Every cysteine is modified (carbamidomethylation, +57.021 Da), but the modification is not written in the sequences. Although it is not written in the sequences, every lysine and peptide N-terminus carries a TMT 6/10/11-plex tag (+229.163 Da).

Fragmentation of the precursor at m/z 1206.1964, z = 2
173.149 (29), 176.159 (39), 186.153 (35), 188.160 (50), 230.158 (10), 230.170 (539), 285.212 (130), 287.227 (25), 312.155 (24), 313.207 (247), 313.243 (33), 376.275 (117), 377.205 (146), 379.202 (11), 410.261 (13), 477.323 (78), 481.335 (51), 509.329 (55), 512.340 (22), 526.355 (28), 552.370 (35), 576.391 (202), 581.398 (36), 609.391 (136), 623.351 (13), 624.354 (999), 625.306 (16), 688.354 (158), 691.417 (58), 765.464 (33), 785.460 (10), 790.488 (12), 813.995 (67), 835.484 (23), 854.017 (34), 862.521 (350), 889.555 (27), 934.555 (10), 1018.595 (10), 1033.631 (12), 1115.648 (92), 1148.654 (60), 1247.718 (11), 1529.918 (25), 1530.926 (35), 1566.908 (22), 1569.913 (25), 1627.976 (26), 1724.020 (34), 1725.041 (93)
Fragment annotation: {"b4-64": 624.354, "cleaved tag": 230.170, "y12^2": 862.521, "y3": 576.391, "b4": 688.354, "b1": 377.205, "int PPGK": 609.391, "y1": 376.275, "y8": 1115.648, "y2": 477.323, "y11^2": 813.995, "y4": 691.417, "b3-64": 509.329, "y10 M+1": 1530.926, "y12": 1724.020, "y10^2": 765.464, "y6": 889.555, "y10": 1529.918, "int PVD": 312.155, "int PPGKPE": 835.484, "int PGK": 512.340, "b2-64": 410.261, "y5": 790.488, "y7": 1018.595}
What it could be:
  M[+15.9949]PVDPPGKPEVVDVTK (prob. 0.99)
Modified residues: oxidation on M1; Molecular formula: C100[13C]12H186N21[15N]3O31S; Precursor error: +1.3 ppm; Species: Mus musculus; Measured neutral mass: 2410.378 Da

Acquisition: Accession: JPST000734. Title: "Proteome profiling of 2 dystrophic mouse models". The sample was sourced from Mus musculus. Protein cleavage by trypsin. Acquired on Q Exactive with HCD.